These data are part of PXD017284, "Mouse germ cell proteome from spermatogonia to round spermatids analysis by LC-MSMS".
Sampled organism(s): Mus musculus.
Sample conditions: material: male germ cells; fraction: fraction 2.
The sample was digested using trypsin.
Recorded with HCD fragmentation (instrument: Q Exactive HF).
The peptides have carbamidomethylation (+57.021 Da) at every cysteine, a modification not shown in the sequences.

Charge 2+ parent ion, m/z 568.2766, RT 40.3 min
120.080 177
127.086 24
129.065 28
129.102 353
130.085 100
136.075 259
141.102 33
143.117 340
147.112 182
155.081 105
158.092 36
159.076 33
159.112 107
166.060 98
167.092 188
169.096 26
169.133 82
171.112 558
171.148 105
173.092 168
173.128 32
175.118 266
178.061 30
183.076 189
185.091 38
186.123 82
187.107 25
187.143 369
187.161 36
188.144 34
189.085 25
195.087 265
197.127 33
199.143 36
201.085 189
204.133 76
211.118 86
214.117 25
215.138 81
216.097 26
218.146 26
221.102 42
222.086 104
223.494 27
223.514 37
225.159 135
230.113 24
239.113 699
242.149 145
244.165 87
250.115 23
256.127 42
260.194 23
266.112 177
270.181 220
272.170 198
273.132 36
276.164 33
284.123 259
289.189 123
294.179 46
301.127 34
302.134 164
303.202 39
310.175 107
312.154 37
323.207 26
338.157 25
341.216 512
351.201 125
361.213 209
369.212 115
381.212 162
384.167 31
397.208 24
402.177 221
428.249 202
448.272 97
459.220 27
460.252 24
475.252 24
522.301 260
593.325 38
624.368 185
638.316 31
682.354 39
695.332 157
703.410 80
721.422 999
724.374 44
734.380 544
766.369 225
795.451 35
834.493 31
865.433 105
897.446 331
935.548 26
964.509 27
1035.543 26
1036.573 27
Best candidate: THYPDVFTR - 0.99
Calculated mass: 1134.5458 Da | Share of listed intensity explained: 24% | Cleavages seen: 6 of 8 | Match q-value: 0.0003 | Order not fixed by the main ion series: T1-H2, V6-F7
Annotation: 120.08 (F immonium); 136.08 (Y immonium); 158.09 (y_1-NH3); 175.12 (y_1); 211.12 (a_2); 221.10 (b_2-H2O); 239.11 (b_2); 250.12 (b_4^2+); 276.16 (y_2); 312.15 (int(PDV)); 384.17 (b_3-H2O); 402.18 (b_3); 459.22 (int(PDVF)); 522.30 (y_4); 734.38 (y_6); 897.45 (y_7)